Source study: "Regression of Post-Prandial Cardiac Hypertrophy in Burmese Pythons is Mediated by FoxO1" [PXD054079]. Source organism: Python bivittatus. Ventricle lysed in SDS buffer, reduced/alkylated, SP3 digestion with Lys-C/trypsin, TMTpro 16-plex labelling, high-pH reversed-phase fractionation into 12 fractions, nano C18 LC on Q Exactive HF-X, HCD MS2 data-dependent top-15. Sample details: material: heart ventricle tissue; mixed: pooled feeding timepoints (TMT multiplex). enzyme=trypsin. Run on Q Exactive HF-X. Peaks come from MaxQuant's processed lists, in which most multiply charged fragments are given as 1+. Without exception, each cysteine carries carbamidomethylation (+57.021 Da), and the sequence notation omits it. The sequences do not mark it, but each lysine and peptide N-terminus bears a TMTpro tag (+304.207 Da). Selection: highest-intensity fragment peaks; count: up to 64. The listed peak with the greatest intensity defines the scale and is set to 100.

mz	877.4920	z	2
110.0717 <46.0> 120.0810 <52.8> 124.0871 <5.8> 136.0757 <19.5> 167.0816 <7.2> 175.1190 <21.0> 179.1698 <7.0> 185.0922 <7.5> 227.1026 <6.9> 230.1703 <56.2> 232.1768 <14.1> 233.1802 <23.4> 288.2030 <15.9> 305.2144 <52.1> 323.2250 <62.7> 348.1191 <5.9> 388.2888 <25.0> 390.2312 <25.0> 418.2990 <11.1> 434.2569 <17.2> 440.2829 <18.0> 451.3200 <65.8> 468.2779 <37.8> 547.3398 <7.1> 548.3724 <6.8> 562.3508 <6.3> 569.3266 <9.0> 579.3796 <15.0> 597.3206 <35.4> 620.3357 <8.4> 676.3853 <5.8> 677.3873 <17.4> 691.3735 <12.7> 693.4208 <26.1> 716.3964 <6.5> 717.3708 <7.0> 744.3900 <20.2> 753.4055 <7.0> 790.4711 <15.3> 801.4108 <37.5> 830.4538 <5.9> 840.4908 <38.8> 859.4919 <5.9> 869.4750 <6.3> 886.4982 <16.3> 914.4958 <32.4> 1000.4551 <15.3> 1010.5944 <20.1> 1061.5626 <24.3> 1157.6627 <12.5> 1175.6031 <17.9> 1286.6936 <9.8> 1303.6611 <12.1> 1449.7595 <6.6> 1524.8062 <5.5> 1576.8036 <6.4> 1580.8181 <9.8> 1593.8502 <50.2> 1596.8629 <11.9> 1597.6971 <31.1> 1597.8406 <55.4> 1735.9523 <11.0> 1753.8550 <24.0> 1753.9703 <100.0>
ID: YEFGIFNQK (prob. 0.99)
Elemental formula: C71[13C]14H126N14[15N]4O21 | Monoisotopic mass: 1752.9696 Da | Share of listed intensity explained: 49% | Cleavages seen: 8 of 8 | Observed mass: 1752.969 Da | Order taken from the database: none
Fragment annotation: Imm-F 120.0810, Imm-Y 136.0757, cleaved tag 305.2144, a1 440.2829, y1 451.3200, b1 468.2779, y2-NH3 562.3508, a2 569.3266, y2 579.3796, b2 597.3206, y3 693.4208, a3 716.3964, b3 744.3900, b4 801.4108, y4 840.4908, a5 886.4982, b5 914.4958, y6 1010.5944, b6 1061.5626, y7 1157.6627, b7 1175.6031, b8 1303.6611, parent 1753.9703